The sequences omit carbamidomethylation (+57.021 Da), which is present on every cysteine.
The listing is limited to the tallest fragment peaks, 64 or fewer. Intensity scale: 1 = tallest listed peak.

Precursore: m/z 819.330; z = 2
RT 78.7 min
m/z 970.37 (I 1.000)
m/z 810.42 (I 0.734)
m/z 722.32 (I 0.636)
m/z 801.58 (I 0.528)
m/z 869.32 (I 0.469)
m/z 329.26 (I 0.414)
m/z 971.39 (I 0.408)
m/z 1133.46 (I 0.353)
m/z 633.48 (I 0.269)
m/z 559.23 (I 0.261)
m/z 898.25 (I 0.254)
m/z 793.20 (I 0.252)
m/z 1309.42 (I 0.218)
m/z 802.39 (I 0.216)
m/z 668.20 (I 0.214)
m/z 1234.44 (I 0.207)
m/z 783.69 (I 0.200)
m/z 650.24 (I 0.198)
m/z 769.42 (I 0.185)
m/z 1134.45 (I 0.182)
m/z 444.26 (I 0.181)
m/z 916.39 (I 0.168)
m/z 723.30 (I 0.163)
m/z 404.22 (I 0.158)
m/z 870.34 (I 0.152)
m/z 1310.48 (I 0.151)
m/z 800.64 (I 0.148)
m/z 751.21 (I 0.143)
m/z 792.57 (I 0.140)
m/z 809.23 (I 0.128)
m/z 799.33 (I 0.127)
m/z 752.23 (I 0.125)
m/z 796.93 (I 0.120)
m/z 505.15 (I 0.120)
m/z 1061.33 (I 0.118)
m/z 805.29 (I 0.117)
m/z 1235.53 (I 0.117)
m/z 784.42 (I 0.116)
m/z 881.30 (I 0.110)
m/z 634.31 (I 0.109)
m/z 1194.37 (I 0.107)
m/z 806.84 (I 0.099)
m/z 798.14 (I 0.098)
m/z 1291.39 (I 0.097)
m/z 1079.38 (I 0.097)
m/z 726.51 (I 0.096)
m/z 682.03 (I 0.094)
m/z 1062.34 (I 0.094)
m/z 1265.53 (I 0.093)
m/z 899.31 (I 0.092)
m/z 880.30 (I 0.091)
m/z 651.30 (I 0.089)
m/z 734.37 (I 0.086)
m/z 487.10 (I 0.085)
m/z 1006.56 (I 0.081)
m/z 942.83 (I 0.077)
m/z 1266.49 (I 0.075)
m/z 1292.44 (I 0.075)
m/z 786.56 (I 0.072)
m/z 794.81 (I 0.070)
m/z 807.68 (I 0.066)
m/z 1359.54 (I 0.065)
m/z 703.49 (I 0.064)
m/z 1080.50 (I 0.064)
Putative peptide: CDQTYTFYDDPGR 99%
PTMs: only the fixed ones
Formula: C70H96N18O26S
Intensity explained: 64%
Bonds covered: 9 of 12
Protein match: Fibropellin-1 (CGI_10027449, K1QDS6)
Position in protein: 1746-1758
Precursor neutral mass: 1636.645 Da
Order taken from the database: C1-D2, P11-R13
Fragment ions: 329.26 = y3, 404.22 = b3, 444.26 = y4, 487.10 = b4-H2O, 505.15 = b4, 559.23 = y5, 650.24 = b5-H2O, 651.30 = b5-H2O iso1, 668.20 = b5, 682.03 = y11^2, 722.32 = y6, 723.30 = y6 iso1, 751.21 = b6-H2O, 810.42 = p-H2O^2, 869.32 = y7, 870.34 = y7 iso1, 898.25 = b7-H2O, 916.39 = b7, 970.37 = y8, 971.39 = y8 iso1, 1061.33 = b8-H2O, 1079.38 = b8, 1080.50 = b8 iso1, 1133.46 = y9, 1134.45 = y9 iso1, 1194.37 = b9, 1234.44 = y10, 1235.53 = y10 iso1, 1291.39 = b10-H2O, 1309.42 = b10, 1310.48 = b10 iso1

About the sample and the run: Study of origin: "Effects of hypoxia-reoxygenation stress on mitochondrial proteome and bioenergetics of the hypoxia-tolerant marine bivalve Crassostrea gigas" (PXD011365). The specimen is from Magallana gigas. The sample: material: gill mitochondria; extract: phosphoprotein-enriched mitochondrial proteins. Protein digestion was performed with trypsin. The method of fragmentation was CID. Expect fragment mass errors of up to 0.5 m/z.